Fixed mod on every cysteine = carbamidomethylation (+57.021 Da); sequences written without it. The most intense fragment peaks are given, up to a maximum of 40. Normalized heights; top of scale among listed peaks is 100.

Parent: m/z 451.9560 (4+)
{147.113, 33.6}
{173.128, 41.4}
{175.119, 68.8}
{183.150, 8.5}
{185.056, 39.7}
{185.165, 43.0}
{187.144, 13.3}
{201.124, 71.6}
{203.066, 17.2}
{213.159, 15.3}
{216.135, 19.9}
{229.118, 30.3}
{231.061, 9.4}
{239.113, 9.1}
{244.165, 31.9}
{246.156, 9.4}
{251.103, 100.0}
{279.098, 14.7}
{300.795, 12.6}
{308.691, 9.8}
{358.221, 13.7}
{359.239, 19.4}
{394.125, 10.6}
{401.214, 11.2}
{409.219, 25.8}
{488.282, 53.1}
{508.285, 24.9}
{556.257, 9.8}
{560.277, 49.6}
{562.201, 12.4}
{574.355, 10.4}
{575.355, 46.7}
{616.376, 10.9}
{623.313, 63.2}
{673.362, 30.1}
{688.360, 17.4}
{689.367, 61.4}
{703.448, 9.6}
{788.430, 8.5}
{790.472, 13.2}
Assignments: {"y1": 175.119, "a2": 203.066, "b2": 231.061, "y5++": 308.691, "y6++": 358.221, "y3": 359.239, "y4": 488.282, "y5": 616.376}
Best candidate: DDTM[+15.9949]HETEDVKEAIR
P(correct): 0.90
Not ruled out: -
Mods: oxidation on M4
Calculated monoisotopic mass: 1803.7945 Da
Explained intensity: 18%
Precursor neutral mass: 1803.795 Da
Order not shown by the fragments: T3-D9, A13-I14

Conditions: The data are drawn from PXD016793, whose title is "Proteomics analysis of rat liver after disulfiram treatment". Origin (species): Rattus norvegicus. Sample details: strain: Sprague-Dawley; material: liver; treatment: disulfiram; dose: 100 mg/kg body weight; medium: standard diet; time: 12 weeks. The digesting enzyme was trypsin. MS/MS on Q Exactive, fragmentation by HCD.